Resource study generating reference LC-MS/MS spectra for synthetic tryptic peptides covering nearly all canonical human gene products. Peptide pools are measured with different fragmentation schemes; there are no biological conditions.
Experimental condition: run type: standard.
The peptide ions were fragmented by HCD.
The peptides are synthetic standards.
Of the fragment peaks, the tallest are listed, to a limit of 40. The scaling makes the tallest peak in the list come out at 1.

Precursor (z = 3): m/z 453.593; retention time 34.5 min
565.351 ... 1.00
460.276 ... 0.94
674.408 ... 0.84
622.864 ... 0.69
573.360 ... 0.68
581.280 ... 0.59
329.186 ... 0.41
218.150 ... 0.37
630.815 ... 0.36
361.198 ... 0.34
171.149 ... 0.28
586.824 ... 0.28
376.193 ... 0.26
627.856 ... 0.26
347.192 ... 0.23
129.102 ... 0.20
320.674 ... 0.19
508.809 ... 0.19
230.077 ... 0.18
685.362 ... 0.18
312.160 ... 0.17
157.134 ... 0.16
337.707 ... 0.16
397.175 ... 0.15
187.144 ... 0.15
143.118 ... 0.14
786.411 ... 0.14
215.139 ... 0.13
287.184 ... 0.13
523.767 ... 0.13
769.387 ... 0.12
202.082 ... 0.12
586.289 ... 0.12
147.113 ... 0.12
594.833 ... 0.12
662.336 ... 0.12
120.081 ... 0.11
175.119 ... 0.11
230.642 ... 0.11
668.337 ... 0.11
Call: NDLRSVTLLEAK 0.99
Modifications: none
Calculated mass: 1357.7565 Da
Intensity explained: 62%
Bonds covered: 10 of 11
Observed mass: 1357.757 Da
Order not shown by the fragments: R4-S5
Matched peaks:
y10^2+	565.351
y4	460.276
y6	674.408
y11^2+	622.864
y5	573.360
y2	218.150
y3	347.192
y1-H2O	129.102
y9^2+	508.809
b2	230.077
b6	685.362
y6^2+	337.707
internal-TL-CO	187.144
b7	786.411
internal-TL	215.139
y5^2+	287.184
b7-NH3	769.387
a2	202.082
b5	586.289
y1	147.113
y4^2+	230.642
b6-NH3	668.337